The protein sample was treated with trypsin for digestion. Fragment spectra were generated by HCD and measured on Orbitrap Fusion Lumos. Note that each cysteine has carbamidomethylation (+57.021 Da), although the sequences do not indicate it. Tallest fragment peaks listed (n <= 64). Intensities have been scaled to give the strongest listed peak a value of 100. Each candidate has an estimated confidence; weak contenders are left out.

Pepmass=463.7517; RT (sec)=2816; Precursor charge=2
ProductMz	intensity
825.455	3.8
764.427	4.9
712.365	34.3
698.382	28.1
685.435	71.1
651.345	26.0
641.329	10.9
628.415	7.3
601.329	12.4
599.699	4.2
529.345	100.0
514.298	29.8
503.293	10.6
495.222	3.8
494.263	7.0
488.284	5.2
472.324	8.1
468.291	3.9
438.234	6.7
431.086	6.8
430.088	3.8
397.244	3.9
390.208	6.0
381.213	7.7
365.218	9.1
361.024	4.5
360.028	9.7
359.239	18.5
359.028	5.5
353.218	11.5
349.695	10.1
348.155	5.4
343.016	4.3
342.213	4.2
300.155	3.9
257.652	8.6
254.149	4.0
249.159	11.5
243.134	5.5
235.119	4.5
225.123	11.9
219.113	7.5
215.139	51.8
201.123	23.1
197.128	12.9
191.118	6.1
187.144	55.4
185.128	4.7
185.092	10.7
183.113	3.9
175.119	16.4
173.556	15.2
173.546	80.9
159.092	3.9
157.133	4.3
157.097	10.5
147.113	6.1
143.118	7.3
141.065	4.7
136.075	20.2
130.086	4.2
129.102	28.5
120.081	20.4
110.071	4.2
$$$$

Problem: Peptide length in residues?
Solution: It contains 8 residues.

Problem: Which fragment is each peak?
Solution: 120.081 (immonium F), 129.102 (y1-H2O), 130.086 (y1-NH3), 147.113 (y1), 187.144 (a2), 197.128 (b2-H2O), 201.123 (y2-NH3), 215.139 (b2), 348.155 (int AFE), 365.218 (y3), 494.263 (y4), 495.222 (int AFEF), 641.329 (y5), 712.365 (y6), 825.455 (y7)

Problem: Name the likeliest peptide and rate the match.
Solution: TLAFEFAK, probability 99%

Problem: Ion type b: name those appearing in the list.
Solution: b2.